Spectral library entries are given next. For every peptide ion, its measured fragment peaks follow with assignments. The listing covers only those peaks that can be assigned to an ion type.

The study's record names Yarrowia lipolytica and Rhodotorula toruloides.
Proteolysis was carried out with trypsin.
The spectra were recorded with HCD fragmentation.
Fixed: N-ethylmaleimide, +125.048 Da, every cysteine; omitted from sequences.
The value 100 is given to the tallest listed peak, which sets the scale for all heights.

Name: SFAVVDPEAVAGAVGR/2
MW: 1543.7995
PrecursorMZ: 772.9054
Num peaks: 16
120.080 3 imm F
175.118 5 y1
207.112 10 a2
235.107 16 b2
306.143 67 b3
314.168 6 int VVD
377.218 20 a4
405.211 32 b4
463.759 10 y10++
504.279 8 b5
530.308 11 y6
629.371 8 y7
926.503 100 y10
1041.530 75 y11
1140.599 69 y12
1239.668 11 y13
ID confidence: high